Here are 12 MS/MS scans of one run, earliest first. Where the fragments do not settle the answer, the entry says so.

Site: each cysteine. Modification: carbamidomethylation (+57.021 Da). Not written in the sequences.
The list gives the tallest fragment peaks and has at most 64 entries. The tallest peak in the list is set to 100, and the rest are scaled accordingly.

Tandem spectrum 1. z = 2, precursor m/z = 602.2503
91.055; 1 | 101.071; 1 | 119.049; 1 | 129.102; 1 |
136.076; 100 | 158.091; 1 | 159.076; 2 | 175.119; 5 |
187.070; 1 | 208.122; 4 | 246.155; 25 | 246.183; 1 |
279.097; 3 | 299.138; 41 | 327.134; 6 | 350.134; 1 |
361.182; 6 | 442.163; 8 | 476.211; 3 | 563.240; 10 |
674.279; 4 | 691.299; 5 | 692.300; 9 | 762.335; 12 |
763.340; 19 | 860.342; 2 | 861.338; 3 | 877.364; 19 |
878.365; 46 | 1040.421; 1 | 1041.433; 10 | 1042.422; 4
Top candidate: YYDAQSDDAR, 99%
Modifications: none
Precursor mass error: +1.7 ppm
Ion assignments:
91.055; 1 unknown | 101.071; 1 Q immonium | 119.049; 1 unknown | 129.102; 1 unknown |
136.076; 100 Y immonium | 158.091; 1 y1-NH3 | 159.076; 2 int DA-CO | 175.119; 5 y1 |
187.070; 1 int DA | 208.122; 4 unknown | 246.155; 25 y2 | 246.183; 1 unknown |
279.097; 3 int YD | 299.138; 41 a2 | 327.134; 6 b2 | 350.134; 1 int YDA |
361.182; 6 y3 | 442.163; 8 b3 | 476.211; 3 y4 | 563.240; 10 y5 |
674.279; 4 y6-NH3 | 691.299; 5 y6 | 692.300; 9 unknown | 762.335; 12 y7 |
763.340; 19 unknown | 860.342; 2 y8-NH3 | 861.338; 3 unknown | 877.364; 19 y8 |
878.365; 46 unknown | 1040.421; 1 y9 | 1041.433; 10 unknown | 1042.422; 4 unknown

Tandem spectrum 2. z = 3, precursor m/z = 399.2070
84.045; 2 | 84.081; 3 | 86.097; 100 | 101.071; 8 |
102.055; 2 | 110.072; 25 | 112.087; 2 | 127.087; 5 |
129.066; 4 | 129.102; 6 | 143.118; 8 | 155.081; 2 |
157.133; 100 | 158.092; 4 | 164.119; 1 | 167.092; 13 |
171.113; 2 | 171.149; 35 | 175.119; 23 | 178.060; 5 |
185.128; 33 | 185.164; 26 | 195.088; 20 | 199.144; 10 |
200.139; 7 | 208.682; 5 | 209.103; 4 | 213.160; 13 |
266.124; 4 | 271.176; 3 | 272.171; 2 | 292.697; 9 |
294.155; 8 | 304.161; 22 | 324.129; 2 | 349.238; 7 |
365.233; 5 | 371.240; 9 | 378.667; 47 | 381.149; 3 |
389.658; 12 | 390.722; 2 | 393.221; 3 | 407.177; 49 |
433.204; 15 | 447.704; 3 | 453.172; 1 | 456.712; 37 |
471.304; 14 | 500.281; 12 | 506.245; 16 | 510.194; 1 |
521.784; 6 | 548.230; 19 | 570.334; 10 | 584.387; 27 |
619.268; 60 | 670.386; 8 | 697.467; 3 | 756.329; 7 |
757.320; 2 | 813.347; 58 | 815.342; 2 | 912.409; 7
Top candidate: ALVVGHADEER, 99%
Modifications: none
Precursor mass error: -0.1 ppm
Ion assignments:
84.045; 2 E-H2O immonium | 84.081; 3 unknown | 86.097; 100 L/I immonium | 101.071; 8 unknown |
102.055; 2 E immonium | 110.072; 25 H immonium | 112.087; 2 R-NH3 immonium | 127.087; 5 unknown |
129.066; 4 unknown | 129.102; 6 unknown | 143.118; 8 unknown | 155.081; 2 unknown |
157.133; 100 a2 | 158.092; 4 y1-NH3 | 164.119; 1 unknown | 167.092; 13 int GH-CO |
171.113; 2 unknown | 171.149; 35 int VV-CO | 175.119; 23 y1 | 178.060; 5 unknown |
185.128; 33 b2 | 185.164; 26 int LV-CO | 195.088; 20 int GH | 199.144; 10 int VV |
200.139; 7 unknown | 208.682; 5 unknown | 209.103; 4 int HA | 213.160; 13 int LV |
266.124; 4 int GHA | 271.176; 3 unknown | 272.171; 2 unknown | 292.697; 9 unknown |
294.155; 8 int VGH | 304.161; 22 y2 | 324.129; 2 int HAD | 349.238; 7 unknown |
365.233; 5 unknown | 371.240; 9 unknown | 378.667; 47 y6^2+ | 381.149; 3 int GHAD |
389.658; 12 unknown | 390.722; 2 unknown | 393.221; 3 int VVGH | 407.177; 49 y7^2+ |
433.204; 15 y3 | 447.704; 3 y8-H2O^2+ | 453.172; 1 int HADE | 456.712; 37 y8^2+ |
471.304; 14 unknown | 500.281; 12 unknown | 506.245; 16 y9^2+ | 510.194; 1 unknown |
521.784; 6 unknown | 548.230; 19 y4 | 570.334; 10 unknown | 584.387; 27 unknown |
619.268; 60 y5 | 670.386; 8 unknown | 697.467; 3 unknown | 756.329; 7 y6 |
757.320; 2 unknown | 813.347; 58 y7 | 815.342; 2 unknown | 912.409; 7 y8

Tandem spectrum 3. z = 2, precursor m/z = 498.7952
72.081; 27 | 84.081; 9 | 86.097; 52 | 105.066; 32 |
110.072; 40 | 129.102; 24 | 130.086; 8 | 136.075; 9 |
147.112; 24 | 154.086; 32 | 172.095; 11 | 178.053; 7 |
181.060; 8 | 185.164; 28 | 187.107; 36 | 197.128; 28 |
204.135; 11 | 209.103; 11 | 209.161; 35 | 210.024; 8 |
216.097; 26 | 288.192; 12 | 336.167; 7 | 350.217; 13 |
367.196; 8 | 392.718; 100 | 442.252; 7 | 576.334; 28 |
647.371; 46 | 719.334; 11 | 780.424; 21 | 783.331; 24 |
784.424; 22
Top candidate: LVHAGSLTAK, 99%
Modifications: none
Precursor mass error: -0.5 ppm
Ion assignments:
72.081; 27 V immonium | 84.081; 9 K-NH3 immonium | 86.097; 52 L/I immonium | 105.066; 32 unknown |
110.072; 40 H immonium | 129.102; 24 y1-H2O | 130.086; 8 y1-NH3 | 136.075; 9 unknown |
147.112; 24 y1 | 154.086; 32 unknown | 172.095; 11 unknown | 178.053; 7 unknown |
181.060; 8 unknown | 185.164; 28 a2 | 187.107; 36 unknown | 197.128; 28 unknown |
204.135; 11 unknown | 209.103; 11 int HA | 209.161; 35 unknown | 210.024; 8 unknown |
216.097; 26 int AGS | 288.192; 12 unknown | 336.167; 7 unknown | 350.217; 13 b3 |
367.196; 8 unknown | 392.718; 100 y8^2+ | 442.252; 7 y9^2+ | 576.334; 28 y6 |
647.371; 46 y7 | 719.334; 11 unknown | 780.424; 21 unknown | 783.331; 24 unknown |
784.424; 22 y8

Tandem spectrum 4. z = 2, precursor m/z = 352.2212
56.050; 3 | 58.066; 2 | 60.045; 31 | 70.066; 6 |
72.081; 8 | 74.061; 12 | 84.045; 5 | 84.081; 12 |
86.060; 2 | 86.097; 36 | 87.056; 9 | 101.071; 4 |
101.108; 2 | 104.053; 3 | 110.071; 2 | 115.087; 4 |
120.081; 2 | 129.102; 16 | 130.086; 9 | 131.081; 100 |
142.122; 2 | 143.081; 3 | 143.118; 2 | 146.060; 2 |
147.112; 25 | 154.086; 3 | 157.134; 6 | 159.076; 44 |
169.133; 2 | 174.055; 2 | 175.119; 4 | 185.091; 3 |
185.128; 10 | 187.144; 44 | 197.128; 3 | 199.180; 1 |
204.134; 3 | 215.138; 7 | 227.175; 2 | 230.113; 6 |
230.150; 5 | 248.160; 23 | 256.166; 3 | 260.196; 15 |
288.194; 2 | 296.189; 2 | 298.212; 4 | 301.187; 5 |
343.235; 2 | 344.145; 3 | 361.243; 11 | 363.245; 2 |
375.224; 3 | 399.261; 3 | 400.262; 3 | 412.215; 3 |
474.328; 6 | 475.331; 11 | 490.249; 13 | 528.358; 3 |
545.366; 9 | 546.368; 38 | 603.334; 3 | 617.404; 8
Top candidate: SAALLTK, 98%
Modifications: none
Precursor mass error: +0.4 ppm
Ion assignments:
56.050; 3 unknown | 58.066; 2 unknown | 60.045; 31 a1 | 70.066; 6 unknown |
72.081; 8 unknown | 74.061; 12 T immonium | 84.045; 5 unknown | 84.081; 12 K-NH3 immonium |
86.060; 2 unknown | 86.097; 36 L/I immonium | 87.056; 9 unknown | 101.071; 4 unknown |
101.108; 2 K immonium | 104.053; 3 unknown | 110.071; 2 unknown | 115.087; 4 int AA-CO |
120.081; 2 unknown | 129.102; 16 y1-H2O | 130.086; 9 y1-NH3 | 131.081; 100 a2 |
142.122; 2 unknown | 143.081; 3 int AA | 143.118; 2 unknown | 146.060; 2 unknown |
147.112; 25 y1 | 154.086; 3 unknown | 157.134; 6 int AL-CO | 159.076; 44 b2 |
169.133; 2 unknown | 174.055; 2 unknown | 175.119; 4 unknown | 185.091; 3 unknown |
185.128; 10 int AL | 187.144; 44 int LT-CO | 197.128; 3 int LT-H2O | 199.180; 1 int LL-CO |
204.134; 3 unknown | 215.138; 7 int LT | 227.175; 2 int LL | 230.113; 6 b3 |
230.150; 5 y2-H2O | 248.160; 23 y2 | 256.166; 3 int AAL | 260.196; 15 unknown |
288.194; 2 unknown | 296.189; 2 unknown | 298.212; 4 int ALL | 301.187; 5 unknown |
343.235; 2 y3-H2O | 344.145; 3 unknown | 361.243; 11 y3 | 363.245; 2 unknown |
375.224; 3 unknown | 399.261; 3 int ALLT | 400.262; 3 unknown | 412.215; 3 unknown |
474.328; 6 y4 | 475.331; 11 unknown | 490.249; 13 unknown | 528.358; 3 unknown |
545.366; 9 y5 | 546.368; 38 unknown | 603.334; 3 unknown | 617.404; 8 unknown

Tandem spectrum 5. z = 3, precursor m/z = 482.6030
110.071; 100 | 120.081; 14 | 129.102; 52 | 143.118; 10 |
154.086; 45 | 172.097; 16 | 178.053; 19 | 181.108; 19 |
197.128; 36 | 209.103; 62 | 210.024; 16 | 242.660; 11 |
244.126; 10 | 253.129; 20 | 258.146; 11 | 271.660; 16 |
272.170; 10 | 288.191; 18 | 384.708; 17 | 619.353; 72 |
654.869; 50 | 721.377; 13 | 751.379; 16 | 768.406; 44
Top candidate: HATGVLVPENRPR, 90%
Modifications: none
Precursor mass error: -1.9 ppm
Ion assignments:
110.071; 100 H immonium | 120.081; 14 unknown | 129.102; 52 unknown | 143.118; 10 unknown |
154.086; 45 unknown | 172.097; 16 unknown | 178.053; 19 unknown | 181.108; 19 a2 |
197.128; 36 int VP | 209.103; 62 b2 | 210.024; 16 unknown | 242.660; 11 unknown |
244.126; 10 unknown | 253.129; 20 unknown | 258.146; 11 unknown | 271.660; 16 y4^2+ |
272.170; 10 y2 | 288.191; 18 unknown | 384.708; 17 y6^2+ | 619.353; 72 y11^2+ |
654.869; 50 y12^2+ | 721.377; 13 unknown | 751.379; 16 y6-NH3 | 768.406; 44 y6

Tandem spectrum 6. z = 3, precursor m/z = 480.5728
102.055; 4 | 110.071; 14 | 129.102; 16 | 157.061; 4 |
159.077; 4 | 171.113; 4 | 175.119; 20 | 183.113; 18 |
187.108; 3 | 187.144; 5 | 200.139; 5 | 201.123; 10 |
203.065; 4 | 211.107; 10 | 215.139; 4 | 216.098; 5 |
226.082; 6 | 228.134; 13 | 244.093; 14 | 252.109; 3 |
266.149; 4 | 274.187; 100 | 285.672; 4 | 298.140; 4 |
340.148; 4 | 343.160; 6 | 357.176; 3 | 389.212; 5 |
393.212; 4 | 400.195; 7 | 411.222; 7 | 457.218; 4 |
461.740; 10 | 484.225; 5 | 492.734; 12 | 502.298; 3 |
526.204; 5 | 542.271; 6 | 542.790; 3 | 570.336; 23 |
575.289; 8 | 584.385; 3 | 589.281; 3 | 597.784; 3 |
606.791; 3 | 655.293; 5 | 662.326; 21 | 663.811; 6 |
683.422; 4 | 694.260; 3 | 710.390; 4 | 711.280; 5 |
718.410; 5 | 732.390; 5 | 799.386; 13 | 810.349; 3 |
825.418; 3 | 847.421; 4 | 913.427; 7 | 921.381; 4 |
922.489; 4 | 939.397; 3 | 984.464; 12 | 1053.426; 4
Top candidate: LNEVANHSWDVR, 99%
Modifications: none
Precursor mass error: +0.9 ppm
Ion assignments:
102.055; 4 E immonium | 110.071; 14 H immonium | 129.102; 16 unknown | 157.061; 4 unknown |
159.077; 4 unknown | 171.113; 4 int VA | 175.119; 20 y1 | 183.113; 18 unknown |
187.108; 3 unknown | 187.144; 5 unknown | 200.139; 5 a2 | 201.123; 10 unknown |
203.065; 4 unknown | 211.107; 10 b2-NH3 | 215.139; 4 unknown | 216.098; 5 int NE-CO |
226.082; 6 int NE-H2O | 228.134; 13 b2 | 244.093; 14 int NE | 252.109; 3 int NH |
266.149; 4 unknown | 274.187; 100 y2 | 285.672; 4 unknown | 298.140; 4 unknown |
340.148; 4 b3-NH3 | 343.160; 6 int NEV | 357.176; 3 b3 | 389.212; 5 y3 |
393.212; 4 unknown | 400.195; 7 y6^2+ | 411.222; 7 unknown | 457.218; 4 y7^2+ |
461.740; 10 unknown | 484.225; 5 y8-NH3^2+ | 492.734; 12 y8^2+ | 502.298; 3 unknown |
526.204; 5 int HSWD | 542.271; 6 y9^2+ | 542.790; 3 unknown | 570.336; 23 unknown |
575.289; 8 y4 | 584.385; 3 unknown | 589.281; 3 unknown | 597.784; 3 y10-H2O^2+ |
606.791; 3 y10^2+ | 655.293; 5 y11-NH3^2+ | 662.326; 21 y5 | 663.811; 6 y11^2+ |
683.422; 4 unknown | 694.260; 3 unknown | 710.390; 4 unknown | 711.280; 5 unknown |
718.410; 5 unknown | 732.390; 5 unknown | 799.386; 13 y6 | 810.349; 3 unknown |
825.418; 3 unknown | 847.421; 4 unknown | 913.427; 7 y7 | 921.381; 4 unknown |
922.489; 4 unknown | 939.397; 3 unknown | 984.464; 12 y8 | 1053.426; 4 unknown

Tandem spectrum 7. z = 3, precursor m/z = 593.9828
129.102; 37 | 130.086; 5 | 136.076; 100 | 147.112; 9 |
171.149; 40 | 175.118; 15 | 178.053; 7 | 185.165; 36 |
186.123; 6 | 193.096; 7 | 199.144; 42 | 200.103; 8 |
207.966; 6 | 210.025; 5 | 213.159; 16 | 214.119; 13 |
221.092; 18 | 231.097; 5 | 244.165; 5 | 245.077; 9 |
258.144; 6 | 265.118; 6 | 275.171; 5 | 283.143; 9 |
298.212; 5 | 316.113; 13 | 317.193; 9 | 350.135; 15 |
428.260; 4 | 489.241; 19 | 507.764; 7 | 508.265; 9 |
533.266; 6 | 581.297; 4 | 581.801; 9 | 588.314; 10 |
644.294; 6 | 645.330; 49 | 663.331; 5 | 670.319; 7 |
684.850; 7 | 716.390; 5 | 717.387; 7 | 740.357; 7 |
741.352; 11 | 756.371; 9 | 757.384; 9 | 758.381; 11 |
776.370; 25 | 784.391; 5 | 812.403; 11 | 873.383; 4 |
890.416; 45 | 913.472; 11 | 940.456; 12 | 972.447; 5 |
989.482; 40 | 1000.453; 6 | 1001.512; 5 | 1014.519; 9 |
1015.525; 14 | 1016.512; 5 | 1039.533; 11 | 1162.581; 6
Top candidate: LVAQTEVVQAAHAESAR, 99%
Modifications: none
Precursor mass error: -0.5 ppm
Ion assignments:
129.102; 37 unknown | 130.086; 5 unknown | 136.076; 100 unknown | 147.112; 9 unknown |
171.149; 40 unknown | 175.118; 15 y1 | 178.053; 7 unknown | 185.165; 36 a2 |
186.123; 6 unknown | 193.096; 7 unknown | 199.144; 42 unknown | 200.103; 8 unknown |
207.966; 6 unknown | 210.025; 5 unknown | 213.159; 16 b2 | 214.119; 13 unknown |
221.092; 18 unknown | 231.097; 5 unknown | 244.165; 5 unknown | 245.077; 9 unknown |
258.144; 6 unknown | 265.118; 6 unknown | 275.171; 5 unknown | 283.143; 9 unknown |
298.212; 5 unknown | 316.113; 13 unknown | 317.193; 9 unknown | 350.135; 15 unknown |
428.260; 4 unknown | 489.241; 19 unknown | 507.764; 7 unknown | 508.265; 9 unknown |
533.266; 6 y5 | 581.297; 4 unknown | 581.801; 9 unknown | 588.314; 10 parent-NH3^3+ |
644.294; 6 unknown | 645.330; 49 unknown | 663.331; 5 unknown | 670.319; 7 y6 |
684.850; 7 y13^2+ | 716.390; 5 unknown | 717.387; 7 unknown | 740.357; 7 y14-NH3^2+ |
741.352; 11 y7 | 756.371; 9 unknown | 757.384; 9 unknown | 758.381; 11 unknown |
776.370; 25 unknown | 784.391; 5 y15^2+ | 812.403; 11 y8 | 873.383; 4 unknown |
890.416; 45 unknown | 913.472; 11 unknown | 940.456; 12 y9 | 972.447; 5 unknown |
989.482; 40 unknown | 1000.453; 6 unknown | 1001.512; 5 unknown | 1014.519; 9 unknown |
1015.525; 14 unknown | 1016.512; 5 unknown | 1039.533; 11 y10 | 1162.581; 6 unknown

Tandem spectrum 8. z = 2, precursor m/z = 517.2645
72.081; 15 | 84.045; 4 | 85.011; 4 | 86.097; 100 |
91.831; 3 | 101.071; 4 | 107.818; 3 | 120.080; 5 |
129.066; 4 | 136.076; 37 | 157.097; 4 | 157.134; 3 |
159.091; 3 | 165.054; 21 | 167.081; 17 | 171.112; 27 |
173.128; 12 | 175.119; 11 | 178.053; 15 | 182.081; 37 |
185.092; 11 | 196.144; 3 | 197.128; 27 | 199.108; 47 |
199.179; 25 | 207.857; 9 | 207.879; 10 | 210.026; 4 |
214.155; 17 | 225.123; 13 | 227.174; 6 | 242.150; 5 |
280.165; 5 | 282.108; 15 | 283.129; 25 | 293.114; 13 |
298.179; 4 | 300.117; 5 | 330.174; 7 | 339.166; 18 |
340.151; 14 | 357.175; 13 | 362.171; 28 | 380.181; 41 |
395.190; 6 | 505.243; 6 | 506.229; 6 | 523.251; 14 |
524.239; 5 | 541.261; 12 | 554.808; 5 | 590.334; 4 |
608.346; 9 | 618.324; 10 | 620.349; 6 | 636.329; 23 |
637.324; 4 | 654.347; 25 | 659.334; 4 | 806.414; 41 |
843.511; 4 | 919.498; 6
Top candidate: QIDPSLPTY, 99%
Modifications: none
Precursor mass error: +1.6 ppm
Ion assignments:
72.081; 15 unknown | 84.045; 4 Q-NH3 immonium | 85.011; 4 unknown | 86.097; 100 L/I immonium |
91.831; 3 unknown | 101.071; 4 a1 | 107.818; 3 unknown | 120.080; 5 unknown |
129.066; 4 unknown | 136.076; 37 Y immonium | 157.097; 4 int PS-CO | 157.134; 3 unknown |
159.091; 3 unknown | 165.054; 21 unknown | 167.081; 17 int PS-H2O | 171.112; 27 int PT-CO |
173.128; 12 unknown | 175.119; 11 unknown | 178.053; 15 unknown | 182.081; 37 y1 |
185.092; 11 int PS | 196.144; 3 unknown | 197.128; 27 unknown | 199.108; 47 int PT |
199.179; 25 unknown | 207.857; 9 unknown | 207.879; 10 unknown | 210.026; 4 unknown |
214.155; 17 a2 | 225.123; 13 b2-NH3 | 227.174; 6 unknown | 242.150; 5 b2 |
280.165; 5 unknown | 282.108; 15 int DPS-H2O | 283.129; 25 y2 | 293.114; 13 unknown |
298.179; 4 unknown | 300.117; 5 int DPS | 330.174; 7 unknown | 339.166; 18 b3-H2O |
340.151; 14 b3-NH3 | 357.175; 13 b3 | 362.171; 28 y3-H2O | 380.181; 41 y3 |
395.190; 6 unknown | 505.243; 6 unknown | 506.229; 6 unknown | 523.251; 14 b5-H2O |
524.239; 5 b5-NH3 | 541.261; 12 b5 | 554.808; 5 unknown | 590.334; 4 unknown |
608.346; 9 unknown | 618.324; 10 unknown | 620.349; 6 unknown | 636.329; 23 b6-H2O |
637.324; 4 b6-NH3 | 654.347; 25 b6 | 659.334; 4 y6-H2O | 806.414; 41 unknown |
843.511; 4 unknown | 919.498; 6 unknown

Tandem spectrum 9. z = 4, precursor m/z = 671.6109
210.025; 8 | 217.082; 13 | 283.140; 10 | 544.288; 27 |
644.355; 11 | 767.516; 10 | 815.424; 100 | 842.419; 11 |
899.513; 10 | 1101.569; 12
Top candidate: SELAAELGALVPGGAFVSDGFGVVHRK, 60%
Ion assignments:
210.025; 8 unknown | 217.082; 13 b2 | 283.140; 10 int PGGA | 544.288; 27 unknown |
644.355; 11 unknown | 767.516; 10 unknown | 815.424; 100 y16^2+ | 842.419; 11 b9 |
899.513; 10 y8 | 1101.569; 12 y10

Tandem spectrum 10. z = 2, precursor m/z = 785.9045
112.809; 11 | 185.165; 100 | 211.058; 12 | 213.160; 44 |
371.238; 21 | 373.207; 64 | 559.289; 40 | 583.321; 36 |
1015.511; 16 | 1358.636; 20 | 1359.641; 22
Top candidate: LVDDLDLLDWPEK, 90%
Modifications: none
Precursor mass error: +1.1 ppm
Ion assignments:
112.809; 11 unknown | 185.165; 100 a2 | 211.058; 12 unknown | 213.160; 44 b2 |
371.238; 21 unknown | 373.207; 64 y3 | 559.289; 40 y4 | 583.321; 36 unknown |
1015.511; 16 y8 | 1358.636; 20 y11 | 1359.641; 22 y11 isotope

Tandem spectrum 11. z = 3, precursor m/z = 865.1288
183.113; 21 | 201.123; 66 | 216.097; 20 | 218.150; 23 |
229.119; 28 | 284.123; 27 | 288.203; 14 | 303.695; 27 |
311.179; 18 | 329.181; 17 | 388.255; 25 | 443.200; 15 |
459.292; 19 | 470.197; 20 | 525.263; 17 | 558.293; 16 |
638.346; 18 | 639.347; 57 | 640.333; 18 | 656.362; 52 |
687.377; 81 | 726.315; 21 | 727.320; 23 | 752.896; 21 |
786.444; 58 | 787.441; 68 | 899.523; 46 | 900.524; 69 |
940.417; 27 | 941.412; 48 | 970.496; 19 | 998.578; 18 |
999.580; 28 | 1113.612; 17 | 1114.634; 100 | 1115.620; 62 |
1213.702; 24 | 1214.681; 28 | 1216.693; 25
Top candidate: EVVTNLPADWQQVDVLVNNAGLAK, 90%
Modifications: none
Precursor mass error: +3.8 ppm
Ion assignments:
183.113; 21 unknown | 201.123; 66 a2 | 216.097; 20 unknown | 218.150; 23 y2 |
229.119; 28 b2 | 284.123; 27 int PAD | 288.203; 14 unknown | 303.695; 27 unknown |
311.179; 18 unknown | 329.181; 17 int TNL | 388.255; 25 y4 | 443.200; 15 int WQQ |
459.292; 19 y5 | 470.197; 20 unknown | 525.263; 17 b5-H2O | 558.293; 16 unknown |
638.346; 18 b6-H2O | 639.347; 57 unknown | 640.333; 18 unknown | 656.362; 52 b6 |
687.377; 81 y7 | 726.315; 21 int PADWQQ | 727.320; 23 unknown | 752.896; 21 unknown |
786.444; 58 y8 | 787.441; 68 unknown | 899.523; 46 y9 | 900.524; 69 unknown |
940.417; 27 unknown | 941.412; 48 unknown | 970.496; 19 unknown | 998.578; 18 unknown |
999.580; 28 unknown | 1113.612; 17 y11 | 1114.634; 100 unknown | 1115.620; 62 unknown |
1213.702; 24 unknown | 1214.681; 28 unknown | 1216.693; 25 unknown

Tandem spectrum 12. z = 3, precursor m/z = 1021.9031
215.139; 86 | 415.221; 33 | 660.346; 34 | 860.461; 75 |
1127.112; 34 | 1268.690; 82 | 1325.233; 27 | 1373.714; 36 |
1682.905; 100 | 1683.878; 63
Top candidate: TLAEINAVEAALGKPVLTANQVTVWEGLR, 90%
Modifications: none
Precursor mass error: +3.6 ppm
Ion assignments:
215.139; 86 b2 | 415.221; 33 b4 | 660.346; 34 y5 | 860.461; 75 y7 |
1127.112; 34 unknown | 1268.690; 82 y24^2+ | 1325.233; 27 y25^2+ | 1373.714; 36 y12 |
1682.905; 100 y15 | 1683.878; 63 unknown

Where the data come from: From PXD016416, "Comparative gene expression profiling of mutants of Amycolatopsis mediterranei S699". Sample from Amycolatopsis mediterranei S699. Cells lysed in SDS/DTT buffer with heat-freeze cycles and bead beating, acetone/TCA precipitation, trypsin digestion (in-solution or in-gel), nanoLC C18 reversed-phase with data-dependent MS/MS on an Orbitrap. The sample: material: cells. The protease used was trypsin. Instrument = Q Exactive.